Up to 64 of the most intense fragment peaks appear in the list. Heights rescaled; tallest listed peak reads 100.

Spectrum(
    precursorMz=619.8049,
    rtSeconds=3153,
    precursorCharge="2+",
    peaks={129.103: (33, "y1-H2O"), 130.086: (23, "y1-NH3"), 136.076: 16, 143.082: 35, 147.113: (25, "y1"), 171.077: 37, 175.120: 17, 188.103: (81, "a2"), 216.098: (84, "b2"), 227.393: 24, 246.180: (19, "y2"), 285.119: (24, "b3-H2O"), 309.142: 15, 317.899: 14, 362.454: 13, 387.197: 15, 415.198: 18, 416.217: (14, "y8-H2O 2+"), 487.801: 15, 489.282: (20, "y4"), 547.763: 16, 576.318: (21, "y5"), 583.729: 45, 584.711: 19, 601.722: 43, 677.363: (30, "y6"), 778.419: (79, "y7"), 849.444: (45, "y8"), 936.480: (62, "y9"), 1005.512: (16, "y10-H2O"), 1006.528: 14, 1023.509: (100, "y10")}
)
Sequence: NTSSATTSGWVK
Certainty: 99%
Also possible: none
Modifications: none; Mass error: +1.1 ppm; Cleavages seen: 9 of 11; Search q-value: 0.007; Source protein: Pneumococcal surface protein, putative (SPD_0579, A0A0H2ZNY8); Protein positions: 87-98; Observed mass: 1237.595 Da; Cleavage: one end was not made by the enzyme; Residues whose order the peaks leave open: N1-T2, G9-W10

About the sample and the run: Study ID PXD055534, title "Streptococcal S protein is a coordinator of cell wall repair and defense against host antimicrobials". The sample under study is from Streptococcus pneumoniae D39. Protein digestion was performed with trypsin. Instrument | Orbitrap Exploris 480.